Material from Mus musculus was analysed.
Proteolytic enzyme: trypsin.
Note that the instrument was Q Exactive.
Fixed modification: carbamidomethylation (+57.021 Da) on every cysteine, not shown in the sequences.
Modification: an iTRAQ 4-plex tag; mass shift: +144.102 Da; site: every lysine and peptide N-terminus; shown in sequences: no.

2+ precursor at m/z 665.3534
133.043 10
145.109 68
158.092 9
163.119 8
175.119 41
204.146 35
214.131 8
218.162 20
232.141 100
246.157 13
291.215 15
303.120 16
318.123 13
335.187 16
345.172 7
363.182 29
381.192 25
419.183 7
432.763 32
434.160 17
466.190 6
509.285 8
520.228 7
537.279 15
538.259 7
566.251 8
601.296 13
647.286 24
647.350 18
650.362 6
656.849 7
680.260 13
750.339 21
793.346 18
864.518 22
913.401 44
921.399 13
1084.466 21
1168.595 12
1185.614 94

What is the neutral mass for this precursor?
1328.692 Da, where the mass equals 2 times (m/z − 1.00728).

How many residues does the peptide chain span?
Its length is 8 residues.

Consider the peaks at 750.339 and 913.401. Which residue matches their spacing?
Gap of 163.062 observed, consistent with residue mass 163.063 for tyrosine (Y).

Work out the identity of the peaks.
- immonium C(cam), 133.043
- cleaved tag, 145.109
- y1-NH3+, 158.092
- y1+, 175.119
- y2-NH3+, 318.123
- b5++, 432.763
- y3+, 466.190
- y6+, 750.339
- b5+, 864.518
- y7+, 913.401

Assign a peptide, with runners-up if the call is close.
KYGLNMCR [0.99]

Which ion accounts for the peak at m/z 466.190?
m/z 466.190 corresponds to y3+, i.e. the last 3 residues (MCR), charge 1+.

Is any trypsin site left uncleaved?
Cleavage did not occur after K1; the total is 1.